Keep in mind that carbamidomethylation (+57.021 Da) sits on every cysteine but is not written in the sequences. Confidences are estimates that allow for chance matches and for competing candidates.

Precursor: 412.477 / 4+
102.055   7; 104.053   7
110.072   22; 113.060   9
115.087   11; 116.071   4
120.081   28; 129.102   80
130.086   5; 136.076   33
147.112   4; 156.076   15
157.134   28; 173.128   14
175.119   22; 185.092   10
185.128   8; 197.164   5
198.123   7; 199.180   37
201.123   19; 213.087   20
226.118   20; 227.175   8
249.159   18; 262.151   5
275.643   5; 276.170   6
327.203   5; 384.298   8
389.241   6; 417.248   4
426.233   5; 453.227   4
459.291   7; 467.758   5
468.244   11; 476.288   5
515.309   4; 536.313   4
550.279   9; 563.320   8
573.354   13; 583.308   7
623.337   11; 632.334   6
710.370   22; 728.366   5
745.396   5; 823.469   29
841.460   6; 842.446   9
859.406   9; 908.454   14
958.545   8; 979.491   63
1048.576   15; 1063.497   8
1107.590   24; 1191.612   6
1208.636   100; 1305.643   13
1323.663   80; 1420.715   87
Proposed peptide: LLPDTKAYGDRIER (99%)
Formula: C72H119N21O23 | Calculated mass: 1645.8788 Da | Matched intensity: 50% | Bond coverage: 9 of 13 | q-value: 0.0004 | Protein: Endoplasmin (Hsp90b1, P08113) | Protein positions: 728-741 | Species: Mus musculus | Stretches of unproven order: G9-R11, I12-E13
Ions assigned:
y1: 175.12
y3: 417.25
y6: 745.40
y7: 908.45
y8: 979.49
y9: 1107.59
y10: 1208.64
y11: 1323.66
y12: 1420.72
b2: 227.18
y6-NH3: 728.37
y10-NH3: 1191.61
y11-H2O: 1305.64
a2: 199.18
int PD-CO: 185.09
int PD: 213.09
E immonium: 102.06
Y immonium: 136.08

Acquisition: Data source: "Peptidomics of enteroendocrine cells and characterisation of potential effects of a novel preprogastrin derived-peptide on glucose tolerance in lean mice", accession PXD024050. Sample from Mus musculus. Enzyme: none (no digestion step). The spectra were recorded on Q Exactive.